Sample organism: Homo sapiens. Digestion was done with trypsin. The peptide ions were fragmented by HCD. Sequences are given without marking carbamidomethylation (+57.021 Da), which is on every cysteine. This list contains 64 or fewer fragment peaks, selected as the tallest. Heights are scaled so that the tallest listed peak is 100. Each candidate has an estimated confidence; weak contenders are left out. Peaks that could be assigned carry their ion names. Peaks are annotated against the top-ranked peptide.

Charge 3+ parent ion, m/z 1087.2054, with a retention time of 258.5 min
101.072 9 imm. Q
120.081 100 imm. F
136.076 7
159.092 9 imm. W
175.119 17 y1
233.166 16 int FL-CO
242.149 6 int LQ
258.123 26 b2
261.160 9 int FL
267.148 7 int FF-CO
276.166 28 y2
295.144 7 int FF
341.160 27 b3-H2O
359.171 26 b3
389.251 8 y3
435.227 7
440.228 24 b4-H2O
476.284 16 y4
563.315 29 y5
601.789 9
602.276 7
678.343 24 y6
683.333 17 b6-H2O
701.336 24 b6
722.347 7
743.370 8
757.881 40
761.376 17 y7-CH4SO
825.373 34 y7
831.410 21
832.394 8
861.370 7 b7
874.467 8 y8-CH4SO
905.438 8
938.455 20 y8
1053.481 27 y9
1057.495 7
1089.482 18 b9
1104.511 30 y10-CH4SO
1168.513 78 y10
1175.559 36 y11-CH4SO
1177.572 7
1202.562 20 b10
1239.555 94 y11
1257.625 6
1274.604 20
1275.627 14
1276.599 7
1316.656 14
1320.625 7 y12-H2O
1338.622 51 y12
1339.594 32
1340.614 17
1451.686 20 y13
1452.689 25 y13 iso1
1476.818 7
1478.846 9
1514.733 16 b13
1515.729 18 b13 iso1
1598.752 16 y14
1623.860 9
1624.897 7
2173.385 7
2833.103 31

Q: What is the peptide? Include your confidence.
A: AWTVGWCVELLQAFFLVADDIM[+15.9949]DSSLTR
Estimated confidence: confident

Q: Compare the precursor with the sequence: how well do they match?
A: m/z calculated: 1087.1983. Resulting error: +6.6 ppm.

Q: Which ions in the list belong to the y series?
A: y1, y2, y3, y4, y5, y6, y7, y8, y9, y10, y11, y12, y13 and y14.